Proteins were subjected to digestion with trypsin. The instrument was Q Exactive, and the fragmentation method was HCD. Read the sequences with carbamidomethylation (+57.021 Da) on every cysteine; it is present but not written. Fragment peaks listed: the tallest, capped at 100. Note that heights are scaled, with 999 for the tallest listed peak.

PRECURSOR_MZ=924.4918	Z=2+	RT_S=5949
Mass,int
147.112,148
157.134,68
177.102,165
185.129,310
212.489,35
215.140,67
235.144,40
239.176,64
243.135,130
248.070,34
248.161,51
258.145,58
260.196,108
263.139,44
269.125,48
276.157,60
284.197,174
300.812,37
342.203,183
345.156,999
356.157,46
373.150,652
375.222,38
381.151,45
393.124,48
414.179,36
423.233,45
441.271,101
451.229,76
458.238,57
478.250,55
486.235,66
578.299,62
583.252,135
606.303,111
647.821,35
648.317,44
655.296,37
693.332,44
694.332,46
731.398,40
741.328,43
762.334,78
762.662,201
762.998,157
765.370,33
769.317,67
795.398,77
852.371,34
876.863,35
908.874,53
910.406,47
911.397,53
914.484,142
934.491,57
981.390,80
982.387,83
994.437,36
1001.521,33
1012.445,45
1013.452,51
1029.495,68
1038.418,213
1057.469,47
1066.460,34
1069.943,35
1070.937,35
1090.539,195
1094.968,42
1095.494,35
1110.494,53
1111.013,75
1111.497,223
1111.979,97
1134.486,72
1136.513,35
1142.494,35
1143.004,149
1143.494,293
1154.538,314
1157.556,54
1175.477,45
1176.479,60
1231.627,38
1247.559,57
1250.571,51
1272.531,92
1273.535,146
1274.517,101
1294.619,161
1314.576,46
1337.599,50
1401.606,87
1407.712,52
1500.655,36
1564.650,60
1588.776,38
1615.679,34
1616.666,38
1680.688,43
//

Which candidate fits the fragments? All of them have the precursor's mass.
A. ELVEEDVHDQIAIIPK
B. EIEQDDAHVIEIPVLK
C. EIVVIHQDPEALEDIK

Candidate C. Tally of matched b and y ions: 4 for A, 4 for B and 15 for C.

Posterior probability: 98%
Labelled peaks:
- y1+ +K, 147.112
- y2+ +I, 260.196
- y3+ +D, 375.222
- y8+, 914.484
- y9+ +D, 1029.495
- y10+ +Q, 1157.556
- y11+ +H, 1294.619
- y11++, 647.821
- y12+ +I, 1407.712
- b2+ +EI, 243.135
- b3+ +V, 342.203
- b4+ +V, 441.271
- b8+, 934.491
- b11+ +PEA, 1231.627
- b14+ +LED, 1588.776
- a2+, 215.140
- y11++ 13C, 648.317
Probably co-isolated: IAVYSCPFDGM(+15.99)ITETK, charge 2, m/z 924.43; its peaks: b2+ 185.129, y2+ 248.161, b3+ 284.197, y4+ 478.250, b10+ 1110.494, y10+ 1154.538, y12+ 1401.606